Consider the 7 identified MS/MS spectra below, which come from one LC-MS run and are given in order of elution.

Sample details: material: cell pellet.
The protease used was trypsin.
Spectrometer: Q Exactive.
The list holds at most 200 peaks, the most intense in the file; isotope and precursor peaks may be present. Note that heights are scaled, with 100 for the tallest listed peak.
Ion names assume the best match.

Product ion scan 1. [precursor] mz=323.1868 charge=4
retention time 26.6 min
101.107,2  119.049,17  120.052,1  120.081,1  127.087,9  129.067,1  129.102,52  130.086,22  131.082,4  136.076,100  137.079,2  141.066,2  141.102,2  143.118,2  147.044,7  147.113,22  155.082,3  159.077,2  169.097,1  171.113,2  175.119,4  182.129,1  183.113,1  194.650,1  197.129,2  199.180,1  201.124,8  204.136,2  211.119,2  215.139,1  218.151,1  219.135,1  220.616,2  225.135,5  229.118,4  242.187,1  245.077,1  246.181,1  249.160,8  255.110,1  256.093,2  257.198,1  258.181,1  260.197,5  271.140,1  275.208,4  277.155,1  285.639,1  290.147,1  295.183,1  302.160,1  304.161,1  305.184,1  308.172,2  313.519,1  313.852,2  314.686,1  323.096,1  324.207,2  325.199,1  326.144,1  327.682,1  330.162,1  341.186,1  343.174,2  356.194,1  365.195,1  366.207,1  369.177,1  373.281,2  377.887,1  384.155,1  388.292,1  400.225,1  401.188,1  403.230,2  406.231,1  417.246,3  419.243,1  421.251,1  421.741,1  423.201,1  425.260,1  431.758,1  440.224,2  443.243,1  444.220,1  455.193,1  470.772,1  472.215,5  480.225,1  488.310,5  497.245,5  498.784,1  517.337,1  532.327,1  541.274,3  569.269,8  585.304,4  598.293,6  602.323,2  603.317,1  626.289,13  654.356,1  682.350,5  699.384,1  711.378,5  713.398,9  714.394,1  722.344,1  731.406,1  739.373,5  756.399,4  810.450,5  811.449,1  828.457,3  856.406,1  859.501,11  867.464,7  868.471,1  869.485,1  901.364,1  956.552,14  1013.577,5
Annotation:
y1: 147.113
y2: 275.208
y3: 388.292
y3^2: 194.650
y4: 517.337
y7: 859.501
y8: 956.552
y9: 1013.577
b2: 277.155
y1-18: 129.102
y1-17: 130.086
y2-18: 257.198
y2-17: 258.181
y5-17^2: 308.172
y7-18^2: 421.251
y7-17^2: 421.741
a2: 249.160
GP-28 internal: 127.087
PA-28 internal: 141.102
LG-28 internal: 143.118
GP internal: 155.082
PA internal: 169.097
LG internal: 171.113
LK internal: 242.187
DE internal: 245.077
PAR internal: 325.199
ARD internal: 343.174
PARD internal: 440.224
ARDE internal: 472.215
PARDE internal: 569.269
PARDEL internal: 682.350
immonium K: 101.107
immonium Y: 136.076
immonium Y isotope: 137.079
Best hit: YLGPARDELKK (confidence 99%)
Precursor mass error: +3.2 ppm | Intensity explained: 61% | From protein: Class II fructose-1,6-bisphosphate aldolase (fba, A0A0B7GVL6) | Protein positions: 306-316

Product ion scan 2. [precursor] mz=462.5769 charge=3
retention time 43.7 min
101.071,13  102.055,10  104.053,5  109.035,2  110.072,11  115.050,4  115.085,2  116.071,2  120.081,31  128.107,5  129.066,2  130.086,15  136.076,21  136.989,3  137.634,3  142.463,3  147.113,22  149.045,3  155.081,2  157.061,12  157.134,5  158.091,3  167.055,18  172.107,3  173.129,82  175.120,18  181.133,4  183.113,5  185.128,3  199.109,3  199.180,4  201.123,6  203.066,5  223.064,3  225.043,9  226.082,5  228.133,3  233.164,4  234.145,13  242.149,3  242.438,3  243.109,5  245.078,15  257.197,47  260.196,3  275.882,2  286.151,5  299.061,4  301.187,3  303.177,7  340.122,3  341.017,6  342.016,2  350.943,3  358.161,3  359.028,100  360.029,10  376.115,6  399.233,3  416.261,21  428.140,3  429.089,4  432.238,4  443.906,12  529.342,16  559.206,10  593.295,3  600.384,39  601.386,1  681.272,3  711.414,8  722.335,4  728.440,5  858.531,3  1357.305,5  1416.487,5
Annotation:
y1: 175.120
y2: 303.177
y3: 416.261
y4: 529.342
y5: 600.384
y6: 728.440
b2: 203.066
b5: 559.206
y1-17: 158.091
y2-17: 286.151
y3-17: 399.233
y6-17: 711.414
b4-17: 428.140
immonium Q: 101.071
y5 isotope: 601.386
Best hit: SDNQNVQALLQR (confidence 99%)
Precursor mass error: +2.1 ppm | Intensity explained: 21%

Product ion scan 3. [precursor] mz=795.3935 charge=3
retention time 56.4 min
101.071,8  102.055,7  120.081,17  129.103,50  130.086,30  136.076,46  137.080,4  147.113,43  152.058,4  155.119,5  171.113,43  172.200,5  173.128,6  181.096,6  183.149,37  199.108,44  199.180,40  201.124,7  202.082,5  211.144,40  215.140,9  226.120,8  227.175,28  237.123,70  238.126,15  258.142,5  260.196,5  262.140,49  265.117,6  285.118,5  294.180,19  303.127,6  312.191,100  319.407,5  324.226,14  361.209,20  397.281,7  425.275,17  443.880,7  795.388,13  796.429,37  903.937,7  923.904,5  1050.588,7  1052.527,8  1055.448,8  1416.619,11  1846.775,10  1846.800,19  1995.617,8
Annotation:
y1: 147.113
y2: 262.140
y3: 361.209
y16: 1846.800
y16^2: 923.904
b2: 199.108
b3: 312.191
b4: 425.275
y1-18: 129.103
y1-17: 130.086
b2-18: 181.096
b3-18: 294.180
a2: 171.113
a4: 397.281
prec^3: 795.388
IS-28 internal: 173.128
PL-28 internal: 183.149
LI-28 internal: 199.180
IS internal: 201.124
PL internal: 211.144
LI internal: 227.175
ISG internal: 258.142
SGSA internal: 303.127
PLI internal: 324.226
immonium Q: 101.071
immonium E: 102.055
immonium F: 120.081
immonium Y: 136.076
immonium Y isotope: 137.080
Best hit: TPLIISGSAEDDTQRYFEVDK (confidence 90%)
Precursor mass error: +1.8 ppm | Intensity explained: 75% | From protein: Protein translocase subunit SecA (secA, A0AAE6M922) | Protein positions: 222-242

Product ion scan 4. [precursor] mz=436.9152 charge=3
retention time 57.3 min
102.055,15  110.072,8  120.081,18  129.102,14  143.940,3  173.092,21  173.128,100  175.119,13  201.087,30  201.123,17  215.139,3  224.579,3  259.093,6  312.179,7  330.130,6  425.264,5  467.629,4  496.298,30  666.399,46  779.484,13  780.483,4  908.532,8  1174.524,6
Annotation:
y1: 175.119
y2: 312.179
y3: 425.264
y4: 496.298
y6: 666.399
y7: 779.484
y8: 908.532
b2: 201.123
a2: 173.128
AE-28 internal: 173.092
AE internal: 201.087
EE internal: 259.093
AEE internal: 330.130
immonium E: 102.055
immonium H: 110.072
y7 isotope: 780.483
Best hit: SLAEELGIALHR (confidence 99%)
Precursor mass error: +3.1 ppm | Intensity explained: 86% | From protein: ATP-dependent Clp protease ATP-binding subunit ClpA (clpA, A0A0B7GUL5) | Protein positions: 548-559

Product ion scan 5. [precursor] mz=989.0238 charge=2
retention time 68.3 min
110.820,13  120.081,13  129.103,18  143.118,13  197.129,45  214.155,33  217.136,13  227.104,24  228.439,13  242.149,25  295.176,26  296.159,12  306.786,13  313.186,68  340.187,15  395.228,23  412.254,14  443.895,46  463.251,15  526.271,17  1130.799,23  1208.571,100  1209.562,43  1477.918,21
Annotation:
y5: 463.251
y11: 1208.571
b2: 242.149
b3: 313.186
b4: 412.254
y1-18: 129.103
b3-18: 295.176
b3-17: 296.159
b4-17: 395.228
b5-17: 526.271
a2: 214.155
PE internal: 227.104
IPE internal: 340.187
Best hit: QIAVMIIPEINEYSATGK (confidence 90%)
Precursor mass error: +2.1 ppm | Intensity explained: 60% | From protein: Uncharacterized protein (FUT82_08670, A0AAE6ITW4) | Protein positions: 106-123

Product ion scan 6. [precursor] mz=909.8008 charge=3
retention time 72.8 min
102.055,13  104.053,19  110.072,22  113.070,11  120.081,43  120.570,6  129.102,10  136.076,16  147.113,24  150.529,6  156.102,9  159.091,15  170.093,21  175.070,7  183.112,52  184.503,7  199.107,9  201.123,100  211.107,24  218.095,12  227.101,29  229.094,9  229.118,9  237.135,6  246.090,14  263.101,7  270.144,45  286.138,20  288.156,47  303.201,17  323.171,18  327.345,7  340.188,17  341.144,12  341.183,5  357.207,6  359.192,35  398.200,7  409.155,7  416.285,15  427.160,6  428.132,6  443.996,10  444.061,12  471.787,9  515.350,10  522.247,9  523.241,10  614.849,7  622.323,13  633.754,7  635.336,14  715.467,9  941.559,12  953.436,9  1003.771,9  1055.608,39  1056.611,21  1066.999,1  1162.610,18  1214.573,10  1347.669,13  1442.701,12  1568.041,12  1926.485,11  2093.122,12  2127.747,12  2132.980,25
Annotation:
y1: 147.113
y3: 303.201
y4: 416.285
y5: 515.350
y7: 715.467
y9: 941.559
y11: 1055.608
b2: 229.118
b3: 286.138
y1-18: 129.102
b2-18: 211.107
a1: 102.055
a2: 201.123
PEL internal: 340.188
GGPE internal: 341.144
immonium M: 104.053
immonium H: 110.072
immonium F: 120.081
y11 isotope: 1056.611
Best hit: EVGMNNSVIHVDFMVGGPELSVIGVK (confidence 90%)
Precursor mass error: +1.3 ppm | Intensity explained: 40% | From protein: Aminopeptidase (FUT82_05880, A0A0B7GV72) | Protein positions: 367-392

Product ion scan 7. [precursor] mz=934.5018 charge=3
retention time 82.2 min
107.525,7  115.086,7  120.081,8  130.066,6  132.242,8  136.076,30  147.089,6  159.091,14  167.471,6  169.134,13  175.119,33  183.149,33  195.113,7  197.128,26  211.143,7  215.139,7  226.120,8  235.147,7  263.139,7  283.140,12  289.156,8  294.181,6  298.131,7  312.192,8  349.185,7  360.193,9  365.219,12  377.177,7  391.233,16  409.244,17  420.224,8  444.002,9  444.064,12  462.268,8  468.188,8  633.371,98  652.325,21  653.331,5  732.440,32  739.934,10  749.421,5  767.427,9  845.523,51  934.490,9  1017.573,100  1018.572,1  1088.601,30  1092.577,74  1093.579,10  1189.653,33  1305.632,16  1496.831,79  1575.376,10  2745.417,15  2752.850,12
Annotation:
y1: 175.119
y5: 633.371
y6: 732.440
y7: 845.523
y9: 1017.573
y10: 1088.601
y11: 1189.653
y14: 1496.831
b12: 1305.632
y3-17: 420.224
VP-28 internal: 169.134
PL-28 internal: 183.149
PP internal: 195.113
VP internal: 197.128
PL internal: 211.143
LT internal: 215.139
VY internal: 263.139
PLT-18 internal: 294.181
PLT internal: 312.192
PVY internal: 360.193
PPLT internal: 409.244
immonium Y: 136.076
immonium W: 159.091
y9 isotope: 1018.572
Best hit: IGYGVVNWSSLEPPLTAGDIVPVYVR (confidence 90%)
Precursor mass error: +1.3 ppm | Intensity explained: 65%